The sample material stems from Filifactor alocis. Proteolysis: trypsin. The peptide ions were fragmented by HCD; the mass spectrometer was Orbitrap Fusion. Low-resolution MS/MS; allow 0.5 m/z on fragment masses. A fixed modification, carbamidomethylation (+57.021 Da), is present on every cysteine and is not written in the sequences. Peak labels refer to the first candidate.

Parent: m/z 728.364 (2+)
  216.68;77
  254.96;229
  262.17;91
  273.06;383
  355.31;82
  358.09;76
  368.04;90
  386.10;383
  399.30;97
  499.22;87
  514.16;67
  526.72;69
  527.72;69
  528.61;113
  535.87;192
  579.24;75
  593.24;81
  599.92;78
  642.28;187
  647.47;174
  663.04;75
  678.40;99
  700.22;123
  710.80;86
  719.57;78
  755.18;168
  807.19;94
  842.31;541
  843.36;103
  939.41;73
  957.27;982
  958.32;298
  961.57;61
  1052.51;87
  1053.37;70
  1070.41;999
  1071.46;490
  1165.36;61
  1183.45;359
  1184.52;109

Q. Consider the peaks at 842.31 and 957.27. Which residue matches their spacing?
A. The interval measures 114.96 and matches aspartate (D), residue mass 115.03.

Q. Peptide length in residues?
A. Number of residues: 13.

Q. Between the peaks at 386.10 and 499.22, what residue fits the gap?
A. A gap of 113.12 fits leucine or isoleucine (L/I), residue mass 113.08.

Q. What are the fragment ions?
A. 262.17 [y2 +SR], 399.30 [y3 +H], 642.28 [y5 +NE], 755.18 [y6 +L], 842.31 [y7 +S], 957.27 [y8 +D], 1070.41 [y9 +L], 535.87 [y9++], 1183.45 [y10 +I], 700.22 [y12++ +SQ], 273.06 [b3 +GSQ], 386.10 [b4 +I], 499.22 [b5 +L], 939.41 [y8-H2O], 1052.51 [y9-H2O], 526.72 [y9-H2O++], 1165.36 [y10-H2O], 647.47 [y11-H2O++], 254.96 [b3-H2O], 368.04 [b4-H2O], 358.09 [a4], 843.36 [y7 iso1], 958.32 [y8 iso1], 1071.46 [y9 iso1], 1184.52 [y10 iso1]

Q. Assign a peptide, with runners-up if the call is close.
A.
1. GSQILDSLNEHSR - confident, 99%

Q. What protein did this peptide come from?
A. Hydrogenase maturation GTPase HydF (hydF, D6GSQ1), residues 282 to 294.

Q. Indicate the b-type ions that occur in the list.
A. b3, b4 and b5.